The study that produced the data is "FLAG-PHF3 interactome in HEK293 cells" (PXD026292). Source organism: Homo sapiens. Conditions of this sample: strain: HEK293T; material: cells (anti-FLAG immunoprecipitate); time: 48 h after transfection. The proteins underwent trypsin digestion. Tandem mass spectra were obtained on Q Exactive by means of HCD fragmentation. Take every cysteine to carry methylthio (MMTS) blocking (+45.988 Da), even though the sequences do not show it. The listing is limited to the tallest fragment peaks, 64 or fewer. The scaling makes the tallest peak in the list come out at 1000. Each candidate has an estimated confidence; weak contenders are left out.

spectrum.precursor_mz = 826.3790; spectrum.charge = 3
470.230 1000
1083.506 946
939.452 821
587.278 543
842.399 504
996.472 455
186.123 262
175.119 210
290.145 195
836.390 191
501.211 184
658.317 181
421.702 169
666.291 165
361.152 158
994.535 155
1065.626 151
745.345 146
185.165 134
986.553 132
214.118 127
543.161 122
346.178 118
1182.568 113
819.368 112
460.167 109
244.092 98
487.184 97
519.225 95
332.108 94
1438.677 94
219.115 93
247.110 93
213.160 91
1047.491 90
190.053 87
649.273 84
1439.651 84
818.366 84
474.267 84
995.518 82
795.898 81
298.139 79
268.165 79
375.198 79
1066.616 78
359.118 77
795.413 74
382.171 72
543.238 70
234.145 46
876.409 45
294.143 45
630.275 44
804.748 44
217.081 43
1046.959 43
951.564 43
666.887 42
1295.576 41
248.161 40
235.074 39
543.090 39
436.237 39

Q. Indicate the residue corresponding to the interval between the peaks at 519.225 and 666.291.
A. Here the gap is 147.066, a match for phenylalanine (F) with its residue mass of 147.068.

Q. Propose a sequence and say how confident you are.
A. NVM[Oxidation]SAFGLTDDQVSGPPSAPAEDR, almost certain

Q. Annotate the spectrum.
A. 470.230 is y9++, 1083.506 is y11, 939.452 is y9, 587.278 is y5, 842.399 is y8, 996.472 is y10, 186.123 is a2, 175.119 is y1, 290.145 is y2, 836.390 is b8, 501.211 is b5-H2O, 658.317 is y6, 421.702 is y8++, 666.291 is b6, 361.152 is b3, 745.345 is y7, 214.118 is b2, 1182.568 is y12, 819.368 is b8-NH3, 460.167 is int TDDQ, 244.092 is int DQ, 519.225 is b5, 332.108 is int TDD, 219.115 is int AF, 247.110 is int VM[Oxidation], 298.139 is int PAE, 359.118 is int DDQ, 294.143 is y5++, 217.081 is int TD, 235.074 is int M[Oxidation]S

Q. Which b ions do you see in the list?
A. b2, b3, b5, b6 and b8.

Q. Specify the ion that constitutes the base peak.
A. Peak at m/z 470.230, assigned y9++: the last 9 residues (PPSAPAEDR), charge 2+.

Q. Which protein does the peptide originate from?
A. Protein TFG (TFG, Q92734), residues 180 to 203.

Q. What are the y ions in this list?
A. y1, y2, y5, y6, y7, y8, y9, y10, y11 and y12.